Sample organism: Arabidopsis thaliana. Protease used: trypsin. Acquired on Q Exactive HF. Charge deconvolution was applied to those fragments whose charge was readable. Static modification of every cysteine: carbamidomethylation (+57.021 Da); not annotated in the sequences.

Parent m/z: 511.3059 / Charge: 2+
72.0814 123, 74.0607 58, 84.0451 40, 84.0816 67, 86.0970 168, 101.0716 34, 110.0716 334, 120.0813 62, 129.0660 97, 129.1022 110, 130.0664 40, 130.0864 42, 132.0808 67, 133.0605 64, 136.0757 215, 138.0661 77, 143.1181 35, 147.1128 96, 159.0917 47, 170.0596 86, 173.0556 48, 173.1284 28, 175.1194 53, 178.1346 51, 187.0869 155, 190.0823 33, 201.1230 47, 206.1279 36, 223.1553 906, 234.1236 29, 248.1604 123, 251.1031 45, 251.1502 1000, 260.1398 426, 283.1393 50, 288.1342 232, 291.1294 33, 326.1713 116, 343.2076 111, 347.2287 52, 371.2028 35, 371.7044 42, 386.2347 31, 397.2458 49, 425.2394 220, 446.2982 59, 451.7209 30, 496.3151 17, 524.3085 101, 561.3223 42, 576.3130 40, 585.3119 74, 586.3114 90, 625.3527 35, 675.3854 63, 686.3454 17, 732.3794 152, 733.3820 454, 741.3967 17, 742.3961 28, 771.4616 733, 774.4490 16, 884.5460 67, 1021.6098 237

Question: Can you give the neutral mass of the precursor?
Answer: 1020.597 Da; that is (m/z − 1.00728) times 2.

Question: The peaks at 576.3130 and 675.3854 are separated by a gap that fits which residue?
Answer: For a gap of 99.0724, the match is valine (V), with residue mass 99.0684.

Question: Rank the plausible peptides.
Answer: HLPIDVVTK 0.99

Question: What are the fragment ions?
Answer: 251.1502 (b2) | 223.1553 (a2) | 771.4616 (y7) | 110.0716 (Imm-H) | 1021.6098 (precursor) | 425.2394 (int PIDV) | 86.0970 (Imm-L/I) | 72.0814 (Imm-V) | 248.1604 (y2) | 326.1713 (int PID) | 129.1022 (y1-H2O) | 524.3085 (int PIDVV) | 147.1128 (y1) | 884.5460 (y8) | 84.0816 (Imm-K-NH3) | 675.3854 (b6) | 446.2982 (y4) | 74.0607 (Imm-T) | 347.2287 (y3) | 201.1230 (int VT) | 130.0864 (y1-NH3) | 561.3223 (y5) | 576.3130 (b5) | 625.3527 (int PIDVVT) | 386.2347 (y7^2) | 173.1284 (int VT-CO) | 774.4490 (b7)

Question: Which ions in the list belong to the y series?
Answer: y1, y2, y3, y4, y5, y7 and y8.

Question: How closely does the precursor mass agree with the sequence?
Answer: Theoretical m/z 511.3057; mass error +0.5 ppm.

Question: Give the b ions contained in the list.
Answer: b2, b5, b6 and b7.

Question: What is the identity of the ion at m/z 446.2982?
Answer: Assignment for m/z 446.2982: y4, i.e. the last 4 residues (VVTK), charge 1+.